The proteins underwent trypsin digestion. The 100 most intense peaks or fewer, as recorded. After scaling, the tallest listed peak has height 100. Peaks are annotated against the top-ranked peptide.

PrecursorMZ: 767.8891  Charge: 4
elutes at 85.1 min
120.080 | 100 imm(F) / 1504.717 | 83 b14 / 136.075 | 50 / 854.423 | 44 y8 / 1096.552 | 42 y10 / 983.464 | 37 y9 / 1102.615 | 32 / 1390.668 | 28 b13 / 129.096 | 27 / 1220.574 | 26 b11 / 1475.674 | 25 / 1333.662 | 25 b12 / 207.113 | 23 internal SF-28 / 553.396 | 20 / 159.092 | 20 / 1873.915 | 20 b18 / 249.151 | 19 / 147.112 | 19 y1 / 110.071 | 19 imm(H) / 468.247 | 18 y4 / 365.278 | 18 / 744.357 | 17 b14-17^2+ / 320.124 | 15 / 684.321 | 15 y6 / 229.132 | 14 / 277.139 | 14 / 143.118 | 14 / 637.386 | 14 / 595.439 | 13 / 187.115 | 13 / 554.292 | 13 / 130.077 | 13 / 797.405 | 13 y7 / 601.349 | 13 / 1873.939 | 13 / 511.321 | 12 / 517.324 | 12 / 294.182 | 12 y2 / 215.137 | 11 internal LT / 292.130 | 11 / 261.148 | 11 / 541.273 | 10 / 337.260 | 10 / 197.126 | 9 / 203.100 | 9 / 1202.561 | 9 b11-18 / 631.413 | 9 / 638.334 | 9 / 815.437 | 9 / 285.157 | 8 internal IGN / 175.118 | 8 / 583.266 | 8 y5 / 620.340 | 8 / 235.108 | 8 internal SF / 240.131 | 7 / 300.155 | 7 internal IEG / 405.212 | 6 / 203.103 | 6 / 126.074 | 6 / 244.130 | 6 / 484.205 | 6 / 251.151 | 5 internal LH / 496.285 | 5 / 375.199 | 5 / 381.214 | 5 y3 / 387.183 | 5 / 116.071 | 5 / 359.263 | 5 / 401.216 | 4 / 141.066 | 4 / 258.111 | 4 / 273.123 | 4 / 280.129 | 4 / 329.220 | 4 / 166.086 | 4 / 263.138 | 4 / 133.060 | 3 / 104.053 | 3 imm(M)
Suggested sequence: M(+15.99)PENLHPLQSGIGNIANAVIEGLTDSSFK (prob. 99%)
Monoisotopic mass: 3067.5285 Da; Precursor error: -0.4 ppm; Bond coverage: 15 of 28; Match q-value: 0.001; Order taken from the database: M1-G11, I15-A18